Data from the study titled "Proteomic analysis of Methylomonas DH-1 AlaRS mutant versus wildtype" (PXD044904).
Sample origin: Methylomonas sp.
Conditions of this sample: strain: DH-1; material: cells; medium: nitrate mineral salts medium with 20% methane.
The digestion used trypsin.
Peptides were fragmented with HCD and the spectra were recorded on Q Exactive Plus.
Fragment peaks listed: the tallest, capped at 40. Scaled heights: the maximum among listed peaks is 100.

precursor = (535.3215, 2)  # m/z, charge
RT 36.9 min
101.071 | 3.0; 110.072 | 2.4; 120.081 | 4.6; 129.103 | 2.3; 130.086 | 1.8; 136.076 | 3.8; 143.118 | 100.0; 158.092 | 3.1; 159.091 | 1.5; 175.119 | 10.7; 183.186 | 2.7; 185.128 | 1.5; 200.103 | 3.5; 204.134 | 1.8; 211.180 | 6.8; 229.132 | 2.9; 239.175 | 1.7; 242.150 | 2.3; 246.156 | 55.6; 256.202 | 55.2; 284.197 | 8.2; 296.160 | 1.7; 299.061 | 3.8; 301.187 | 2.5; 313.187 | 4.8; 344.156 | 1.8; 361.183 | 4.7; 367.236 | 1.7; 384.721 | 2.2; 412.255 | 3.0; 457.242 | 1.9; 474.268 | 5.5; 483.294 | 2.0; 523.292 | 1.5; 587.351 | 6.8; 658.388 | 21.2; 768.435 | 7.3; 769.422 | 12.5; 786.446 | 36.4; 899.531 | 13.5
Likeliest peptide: [+57.0215]-LLQAILDAR
Reliability: 85%
Mods: carbamidomethylation on the N-terminus
Molecular formula: C47H84N14O14
Calculated monoisotopic mass: 1068.6291 Da
Mass error: -0.7 ppm
Cleavages seen: 8 of 8
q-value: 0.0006
Fragment ions: [(101.071, "Imm-Q"), (143.118, "a1"), (158.092, "y1-17"), (175.119, "y1"), (185.128, "int AI"), (200.103, "int QA"), (229.132, "y2-17"), (242.150, "int LQ"), (246.156, "y2"), (256.202, "a2"), (284.197, "b2"), (313.187, "int LQA"), (344.156, "y3-17"), (361.183, "y3"), (384.721, "y7-18(2+)"), (412.255, "b3"), (457.242, "y4-17"), (474.268, "y4"), (483.294, "b4"), (587.351, "y5"), (658.388, "y6"), (768.435, "y7-18"), (769.422, "y7-17"), (786.446, "y7"), (899.531, "y8")]